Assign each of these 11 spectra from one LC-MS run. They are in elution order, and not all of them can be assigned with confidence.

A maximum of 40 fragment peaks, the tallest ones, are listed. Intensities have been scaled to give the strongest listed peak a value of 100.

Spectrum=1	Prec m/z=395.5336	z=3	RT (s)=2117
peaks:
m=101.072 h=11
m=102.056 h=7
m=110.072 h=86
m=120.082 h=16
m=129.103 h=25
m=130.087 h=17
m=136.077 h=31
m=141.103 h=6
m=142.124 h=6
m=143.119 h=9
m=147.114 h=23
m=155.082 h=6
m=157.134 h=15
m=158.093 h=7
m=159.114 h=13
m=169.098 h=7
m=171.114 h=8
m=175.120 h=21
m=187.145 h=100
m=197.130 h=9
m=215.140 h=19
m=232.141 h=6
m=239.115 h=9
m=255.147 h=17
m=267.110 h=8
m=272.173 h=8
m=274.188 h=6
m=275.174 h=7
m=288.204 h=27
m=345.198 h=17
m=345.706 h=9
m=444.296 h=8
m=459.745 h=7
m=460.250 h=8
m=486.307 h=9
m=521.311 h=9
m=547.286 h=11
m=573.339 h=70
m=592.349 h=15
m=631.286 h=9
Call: HEPDRFDLR 90%
Modified residues: none
Bond coverage: 3 of 8
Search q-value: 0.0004
Order not fixed by the main ion series: H1-E2, P3-D7
Peak annotations:
  110.072 H immonium
  288.204 y2
  175.120 y1
  120.082 F immonium
  239.115 a2
  631.286 internal PDRFD
  267.110 b2
  460.250 y7++ M+1
  459.745 y7++
  102.056 E immonium
  158.093 y1-NH3

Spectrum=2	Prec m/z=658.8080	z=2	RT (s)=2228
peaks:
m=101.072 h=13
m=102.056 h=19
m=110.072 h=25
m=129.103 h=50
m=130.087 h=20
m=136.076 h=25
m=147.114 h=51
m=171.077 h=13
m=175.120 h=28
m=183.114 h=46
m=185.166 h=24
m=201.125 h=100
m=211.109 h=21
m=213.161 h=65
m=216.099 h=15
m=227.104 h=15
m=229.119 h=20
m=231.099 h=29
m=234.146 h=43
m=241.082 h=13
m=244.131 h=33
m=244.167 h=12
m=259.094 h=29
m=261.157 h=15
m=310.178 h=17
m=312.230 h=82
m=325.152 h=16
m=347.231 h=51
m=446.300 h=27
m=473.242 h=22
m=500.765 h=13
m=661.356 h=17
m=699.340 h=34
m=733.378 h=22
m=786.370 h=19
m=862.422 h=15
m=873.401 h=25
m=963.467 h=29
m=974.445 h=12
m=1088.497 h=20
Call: EVNTSSPEYYK 99%
Modified residues: none
Bond coverage: 8 of 10
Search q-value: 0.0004
Order not fixed by the main ion series: E1-V2, P7-E8
Peak annotations:
  201.125 a2
  147.114 y1
  129.103 y1-H2O
  699.340 y5
  136.076 Y immonium
  873.401 y7
  473.242 y3
  211.109 b2-H2O
  130.087 y1-NH3
  229.119 b2
  1088.497 y9
  102.056 a1
  786.370 y6
  310.178 y2
  325.152 b3-H2O
  974.445 y8

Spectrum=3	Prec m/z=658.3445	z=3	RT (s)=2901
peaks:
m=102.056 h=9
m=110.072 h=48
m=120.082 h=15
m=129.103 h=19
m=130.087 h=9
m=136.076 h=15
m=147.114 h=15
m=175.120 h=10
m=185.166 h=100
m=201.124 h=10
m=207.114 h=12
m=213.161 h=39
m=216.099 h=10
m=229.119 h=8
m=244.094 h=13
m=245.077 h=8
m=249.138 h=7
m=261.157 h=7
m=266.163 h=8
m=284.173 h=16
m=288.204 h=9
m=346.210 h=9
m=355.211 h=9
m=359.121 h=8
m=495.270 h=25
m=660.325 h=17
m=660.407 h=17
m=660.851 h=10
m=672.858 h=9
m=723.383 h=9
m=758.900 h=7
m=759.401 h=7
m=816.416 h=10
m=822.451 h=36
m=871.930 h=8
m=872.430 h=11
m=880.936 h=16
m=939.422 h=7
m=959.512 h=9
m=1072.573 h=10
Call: IVEDATTNGLHPQEIAHK 99%
Modified residues: none
Bond coverage: 10 of 17
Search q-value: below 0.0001
Order not fixed by the main ion series: I1-V2, T7-L10, P12-I15
Peak annotations:
  185.166 a2
  110.072 H immonium
  213.161 b2
  822.451 y7
  129.103 y1-H2O
  880.936 y16++
  284.173 y2
  147.114 y1
  872.430 y16-NH3++
  201.124 internal VE-CO
  216.099 internal TN
  816.416 y15++
  959.512 y8
  723.383 y13++
  672.858 y12++
  102.056 E immonium
  130.087 y1-NH3
  355.211 y3
  266.163 y2-H2O
  871.930 y16-H2O++
  229.119 internal VE
  245.077 internal ED
  759.401 y14++ M+1
  758.900 y14++

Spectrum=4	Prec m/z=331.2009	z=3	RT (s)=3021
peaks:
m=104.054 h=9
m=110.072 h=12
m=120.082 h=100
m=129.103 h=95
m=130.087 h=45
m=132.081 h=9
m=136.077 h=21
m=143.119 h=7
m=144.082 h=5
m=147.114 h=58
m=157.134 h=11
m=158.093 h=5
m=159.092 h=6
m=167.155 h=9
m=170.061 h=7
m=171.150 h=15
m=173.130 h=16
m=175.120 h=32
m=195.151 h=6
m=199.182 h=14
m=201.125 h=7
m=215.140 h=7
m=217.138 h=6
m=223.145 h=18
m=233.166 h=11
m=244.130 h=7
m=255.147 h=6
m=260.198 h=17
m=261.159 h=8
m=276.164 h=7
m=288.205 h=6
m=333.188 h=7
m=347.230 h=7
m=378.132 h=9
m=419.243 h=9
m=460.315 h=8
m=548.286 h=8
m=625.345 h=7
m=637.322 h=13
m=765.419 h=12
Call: IIKDDFIK 99%
Modified residues: none
Bond coverage: 4 of 7
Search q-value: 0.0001
Order not fixed by the main ion series: D4-F6
Peak annotations:
  120.082 F immonium
  129.103 y1-H2O
  147.114 y1
  130.087 y1-NH3
  260.198 y2
  199.182 a2
  637.322 y5
  765.419 y6
  378.132 internal DDF

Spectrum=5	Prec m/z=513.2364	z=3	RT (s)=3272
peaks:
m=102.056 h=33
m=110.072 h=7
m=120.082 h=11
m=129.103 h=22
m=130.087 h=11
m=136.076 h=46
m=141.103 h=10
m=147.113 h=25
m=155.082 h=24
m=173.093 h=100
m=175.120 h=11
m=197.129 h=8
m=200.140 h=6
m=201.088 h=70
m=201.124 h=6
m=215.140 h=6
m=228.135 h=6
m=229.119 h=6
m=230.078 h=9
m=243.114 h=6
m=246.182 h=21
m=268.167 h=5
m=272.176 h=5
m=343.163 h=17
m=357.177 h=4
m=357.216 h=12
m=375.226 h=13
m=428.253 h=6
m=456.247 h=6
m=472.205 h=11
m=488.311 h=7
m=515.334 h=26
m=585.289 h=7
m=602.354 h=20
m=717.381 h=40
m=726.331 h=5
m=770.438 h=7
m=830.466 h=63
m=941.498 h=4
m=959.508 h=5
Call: NSGGYEC(+57.02)PTHFIR 60%; else something else 40%
Peak annotations:
  136.076 Y immonium
  102.056 E immonium
  175.120 y1
  120.082 F immonium
  110.072 H immonium
  770.438 y6

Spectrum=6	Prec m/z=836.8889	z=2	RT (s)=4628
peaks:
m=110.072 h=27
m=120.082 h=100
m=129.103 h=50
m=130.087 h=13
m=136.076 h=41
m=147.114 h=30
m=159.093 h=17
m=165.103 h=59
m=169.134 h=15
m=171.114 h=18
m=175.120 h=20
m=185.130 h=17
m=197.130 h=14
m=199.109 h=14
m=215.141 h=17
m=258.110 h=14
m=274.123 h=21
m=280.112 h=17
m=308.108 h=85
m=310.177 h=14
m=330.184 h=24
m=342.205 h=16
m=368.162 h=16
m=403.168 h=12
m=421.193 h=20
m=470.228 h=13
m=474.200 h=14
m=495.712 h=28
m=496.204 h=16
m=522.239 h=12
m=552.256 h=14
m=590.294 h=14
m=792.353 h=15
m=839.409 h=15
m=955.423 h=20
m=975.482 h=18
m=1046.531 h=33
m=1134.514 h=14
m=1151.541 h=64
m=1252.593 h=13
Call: FC(+57.02)LTPVYSDNTNNK 99%
Modified residues: carbamidomethylation on C2
Bond coverage: 7 of 13
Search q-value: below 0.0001
Order not fixed by the main ion series: F1-C2, P5-V6, S8-D9, N10-N13
Peak annotations:
  120.082 F immonium
  308.108 b2
  1151.541 y10
  129.103 y1-H2O
  136.076 Y immonium
  147.114 y1
  274.123 internal C(+57.02)L
  421.193 b3
  955.423 y8
  171.114 internal TP-CO
  215.141 internal LT
  280.112 a2
  169.134 internal PV-CO
  792.353 y7
  199.109 internal TP
  590.294 y5
  197.130 internal PV
  1134.514 y10-NH3
  1252.593 y11
  130.087 y1-NH3
  522.239 b4

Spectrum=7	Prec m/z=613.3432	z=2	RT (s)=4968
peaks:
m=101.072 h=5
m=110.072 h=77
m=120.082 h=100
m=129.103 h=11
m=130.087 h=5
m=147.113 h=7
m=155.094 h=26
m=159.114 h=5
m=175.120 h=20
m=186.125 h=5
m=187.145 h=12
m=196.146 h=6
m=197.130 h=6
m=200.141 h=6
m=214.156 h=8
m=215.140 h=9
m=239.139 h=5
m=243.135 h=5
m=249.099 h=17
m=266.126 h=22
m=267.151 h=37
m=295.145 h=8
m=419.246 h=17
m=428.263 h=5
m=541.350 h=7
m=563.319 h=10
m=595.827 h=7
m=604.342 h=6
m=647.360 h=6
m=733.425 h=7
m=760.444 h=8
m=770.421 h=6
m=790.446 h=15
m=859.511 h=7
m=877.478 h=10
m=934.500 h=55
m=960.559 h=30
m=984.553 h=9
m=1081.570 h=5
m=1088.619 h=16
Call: HQTVLLDIMR 99%
Modified residues: none
Bond coverage: 7 of 9
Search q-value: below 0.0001
Order not fixed by the main ion series: L6-D7, I8-M9
Peak annotations:
  110.072 H immonium
  960.559 y8
  266.126 b2
  175.120 y1
  419.246 y3
  249.099 b2-NH3
  1088.619 y9
  760.444 y6
  859.511 y7
  647.360 y5
  604.342 parent-H2O++
  101.072 Q immonium

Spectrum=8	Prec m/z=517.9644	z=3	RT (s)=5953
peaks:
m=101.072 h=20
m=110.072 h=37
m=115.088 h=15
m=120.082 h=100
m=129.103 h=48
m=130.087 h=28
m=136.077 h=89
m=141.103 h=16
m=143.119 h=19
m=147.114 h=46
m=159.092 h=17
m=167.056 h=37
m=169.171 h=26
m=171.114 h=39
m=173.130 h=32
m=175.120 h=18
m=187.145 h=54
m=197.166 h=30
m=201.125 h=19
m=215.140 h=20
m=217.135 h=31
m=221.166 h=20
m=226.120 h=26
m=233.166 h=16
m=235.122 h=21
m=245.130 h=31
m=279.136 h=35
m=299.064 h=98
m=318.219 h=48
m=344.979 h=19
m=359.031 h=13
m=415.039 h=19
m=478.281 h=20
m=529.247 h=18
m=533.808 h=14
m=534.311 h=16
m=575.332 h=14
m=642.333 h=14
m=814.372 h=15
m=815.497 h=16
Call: IGAPFPHQFPTLVK 60%; else something else 40%
Peak annotations:
  120.082 F immonium
  129.103 y1-H2O
  147.114 y1
  171.114 b2
  110.072 H immonium
  130.087 y1-NH3
  226.120 internal GAP
  101.072 Q immonium
  143.119 a2
  534.311 y9++ M+1
  533.808 y9++

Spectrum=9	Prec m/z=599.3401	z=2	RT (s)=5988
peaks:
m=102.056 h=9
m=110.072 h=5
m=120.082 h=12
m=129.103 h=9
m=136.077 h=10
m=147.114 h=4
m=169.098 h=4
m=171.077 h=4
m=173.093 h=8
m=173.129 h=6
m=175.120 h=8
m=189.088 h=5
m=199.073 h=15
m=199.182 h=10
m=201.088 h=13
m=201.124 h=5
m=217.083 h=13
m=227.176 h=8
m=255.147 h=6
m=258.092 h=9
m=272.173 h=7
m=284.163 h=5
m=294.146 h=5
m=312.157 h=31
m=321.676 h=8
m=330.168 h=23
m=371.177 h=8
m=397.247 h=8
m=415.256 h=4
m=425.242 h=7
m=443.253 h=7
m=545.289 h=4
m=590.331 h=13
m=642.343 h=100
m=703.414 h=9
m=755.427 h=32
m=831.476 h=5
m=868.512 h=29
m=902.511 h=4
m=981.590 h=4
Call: ESIIIPC(+57.02)IPR 99%
Modified residues: carbamidomethylation on C7
Bond coverage: 7 of 9
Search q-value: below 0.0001
Order not fixed by the main ion series: E1-S2, C7-I8
Peak annotations:
  642.343 y5
  755.427 y6
  312.157 b3-H2O
  868.512 y7
  330.168 b3
  199.073 b2-H2O
  217.083 b2
  590.331 parent-H2O++
  199.182 internal II-CO
  102.056 a1
  258.092 internal PC(+57.02)
  175.120 y1
  321.676 y5++
  371.177 internal IPC(+57.02)
  227.176 internal II
  443.253 b4
  425.242 b4-H2O
  272.173 y2
  255.147 y2-NH3
  173.129 internal SI-CO
  201.124 internal SI
  189.088 a2
  545.289 y4
  415.256 a4
  981.590 y8

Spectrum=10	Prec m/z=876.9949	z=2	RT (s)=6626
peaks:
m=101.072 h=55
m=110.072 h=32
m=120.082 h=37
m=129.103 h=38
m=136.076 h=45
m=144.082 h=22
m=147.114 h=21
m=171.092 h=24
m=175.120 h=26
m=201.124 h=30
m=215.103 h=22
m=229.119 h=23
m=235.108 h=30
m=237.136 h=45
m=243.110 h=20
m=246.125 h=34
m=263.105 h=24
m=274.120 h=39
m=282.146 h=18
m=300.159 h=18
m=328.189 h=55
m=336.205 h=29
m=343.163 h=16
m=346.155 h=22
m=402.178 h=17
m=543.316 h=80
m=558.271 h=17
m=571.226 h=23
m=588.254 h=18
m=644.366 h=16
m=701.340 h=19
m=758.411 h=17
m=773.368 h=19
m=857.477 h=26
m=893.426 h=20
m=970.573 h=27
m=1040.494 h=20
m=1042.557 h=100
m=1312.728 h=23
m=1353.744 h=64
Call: VDLINEVIVNTPPTTK 99%
Modified residues: none
Bond coverage: 9 of 15
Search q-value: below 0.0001
Order not fixed by the main ion series: V1-D2, N5-V7, P12-T15
Peak annotations:
  543.316 y5
  328.189 b3
  129.103 y1-H2O
  970.573 y9
  857.477 y8
  1312.728 y12
  215.103 b2
  147.114 y1
  282.146 internal PTT-H2O
  300.159 internal PTT
  758.411 y7
  343.163 internal NEV
  644.366 y6

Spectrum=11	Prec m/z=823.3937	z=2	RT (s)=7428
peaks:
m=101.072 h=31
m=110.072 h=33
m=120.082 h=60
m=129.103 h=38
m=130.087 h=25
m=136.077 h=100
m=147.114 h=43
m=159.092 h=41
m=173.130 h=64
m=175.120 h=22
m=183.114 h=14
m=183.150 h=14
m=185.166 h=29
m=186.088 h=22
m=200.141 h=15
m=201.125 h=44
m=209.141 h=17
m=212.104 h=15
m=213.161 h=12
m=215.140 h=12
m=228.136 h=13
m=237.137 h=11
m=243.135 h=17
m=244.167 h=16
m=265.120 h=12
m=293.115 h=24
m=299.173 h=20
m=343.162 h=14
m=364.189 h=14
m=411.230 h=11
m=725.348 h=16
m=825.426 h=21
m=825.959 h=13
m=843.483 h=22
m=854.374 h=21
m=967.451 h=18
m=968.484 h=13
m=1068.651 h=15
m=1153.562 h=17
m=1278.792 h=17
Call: SIYEWLEANEYTK 99%
Modified residues: none
Bond coverage: 6 of 12
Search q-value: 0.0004
Order not fixed by the main ion series: S1-I2, W5-E7, A8-E10, Y11-T12
Peak annotations:
  136.077 Y immonium
  173.130 a2
  201.125 b2
  147.114 y1
  159.092 W immonium
  129.103 y1-H2O
  130.087 y1-NH3
  293.115 internal YE
  186.088 internal AN
  243.135 internal LE
  1153.562 y9
  725.348 y6
  364.189 b3
  183.114 b2-H2O
  265.120 internal YT
  215.140 internal LE-CO
  411.230 y3

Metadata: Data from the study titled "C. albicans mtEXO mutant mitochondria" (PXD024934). The sample originates from Candida albicans. The digestion used trypsin. The instrument in this experiment was LTQ Orbitrap Elite; ions were fragmented by HCD.